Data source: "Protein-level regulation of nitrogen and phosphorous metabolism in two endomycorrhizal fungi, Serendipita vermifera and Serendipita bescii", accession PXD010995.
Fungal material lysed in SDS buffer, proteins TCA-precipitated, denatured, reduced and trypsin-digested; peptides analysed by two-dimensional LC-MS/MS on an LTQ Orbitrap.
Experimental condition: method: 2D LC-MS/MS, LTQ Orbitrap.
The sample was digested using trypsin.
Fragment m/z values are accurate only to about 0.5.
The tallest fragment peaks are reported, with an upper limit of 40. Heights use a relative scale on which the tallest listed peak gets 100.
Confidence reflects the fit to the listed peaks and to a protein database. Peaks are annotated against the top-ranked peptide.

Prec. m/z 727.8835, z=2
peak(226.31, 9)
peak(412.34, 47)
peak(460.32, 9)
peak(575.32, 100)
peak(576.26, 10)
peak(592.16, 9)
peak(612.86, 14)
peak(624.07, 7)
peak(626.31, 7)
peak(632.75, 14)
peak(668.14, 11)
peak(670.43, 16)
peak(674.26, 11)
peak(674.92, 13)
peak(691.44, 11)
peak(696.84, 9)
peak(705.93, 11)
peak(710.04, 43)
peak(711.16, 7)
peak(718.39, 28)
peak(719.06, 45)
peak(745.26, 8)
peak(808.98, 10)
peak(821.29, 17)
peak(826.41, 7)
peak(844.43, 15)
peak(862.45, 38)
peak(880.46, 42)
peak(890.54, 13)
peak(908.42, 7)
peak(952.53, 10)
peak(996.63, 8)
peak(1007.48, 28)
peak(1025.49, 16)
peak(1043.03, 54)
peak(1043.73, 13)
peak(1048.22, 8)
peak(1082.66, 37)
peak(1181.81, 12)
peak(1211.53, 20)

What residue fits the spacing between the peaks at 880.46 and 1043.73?
The observed gap, 163.27, agrees with the residue mass of tyrosine (Y), 163.06.

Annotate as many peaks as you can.
412.34 y4
575.32 y5 +Y
674.26 y6 +V
821.29 y7 +F
908.42 y8 +S
1082.66 y10 +SS
1181.81 y11 +V
460.32 b5
880.46 b9
1043.73 b10 +Y
1211.53 b12 +PA
226.31 y2-H2O
890.54 y8-H2O
862.45 b9-H2O
1025.49 b10-H2O
719.06 p-H2O++
576.26 y5 13C

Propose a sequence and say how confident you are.
TATVSSSFVYPAPK - 0.99

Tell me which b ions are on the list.
b5, b9, b10 and b12.